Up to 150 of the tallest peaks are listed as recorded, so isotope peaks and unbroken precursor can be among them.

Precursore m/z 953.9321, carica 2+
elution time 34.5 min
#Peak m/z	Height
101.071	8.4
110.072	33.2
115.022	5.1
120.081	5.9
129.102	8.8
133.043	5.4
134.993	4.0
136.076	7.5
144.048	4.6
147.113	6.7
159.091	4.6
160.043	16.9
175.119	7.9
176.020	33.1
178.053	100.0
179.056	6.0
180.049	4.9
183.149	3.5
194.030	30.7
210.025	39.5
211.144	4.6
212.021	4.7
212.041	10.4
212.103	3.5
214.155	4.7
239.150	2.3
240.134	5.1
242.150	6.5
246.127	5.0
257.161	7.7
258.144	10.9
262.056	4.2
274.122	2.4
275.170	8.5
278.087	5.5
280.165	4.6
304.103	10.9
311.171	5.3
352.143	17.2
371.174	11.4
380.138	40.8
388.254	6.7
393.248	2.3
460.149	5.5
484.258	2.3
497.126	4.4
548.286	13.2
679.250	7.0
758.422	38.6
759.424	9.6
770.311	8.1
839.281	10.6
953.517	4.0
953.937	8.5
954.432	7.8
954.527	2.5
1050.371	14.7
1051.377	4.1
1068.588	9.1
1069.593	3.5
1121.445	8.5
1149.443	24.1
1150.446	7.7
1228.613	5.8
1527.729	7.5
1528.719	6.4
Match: C[Pyro-carbamidomethyl]VHPSDC[Carbamidomethyl]PNVPIC[Carbamidomethyl]IQK
Probability correct: 0.70
Measured neutral mass: 1905.850 Da
Explained peaks:
mz,ion
147.113,y1
275.170,y2
388.254,y3
548.286,y4
758.422,y6
1068.588,y9
1228.613,y10
1527.729,y13
380.138,b3
679.250,b6
839.281,b7
1050.371,b9
1149.443,b10
129.102,y1-H2O
257.161,y2-H2O
258.144,y2-NH3
352.143,a3
1121.445,a10
953.937,precursor++
311.171,PNV internal
371.174,PIC[Carbamidomethyl] internal
460.149,PSDC[Carbamidomethyl] internal
484.258,PIC[Carbamidomethyl]I internal
101.071,Q immonium
110.072,H immonium
133.043,C(cam) immonium
759.424,y6 13C
954.432,precursor++ 13C
1051.377,b9 13C
1069.593,y9 13C
1150.446,b10 13C

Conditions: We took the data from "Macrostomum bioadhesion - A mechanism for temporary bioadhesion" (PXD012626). Taxonomy: Macrostomum lignano. Sample conditions: strain: DV1; material: adhesive footprints. For digestion, trypsin was used. Instrument used: Q Exactive. Fragmentation used: HCD.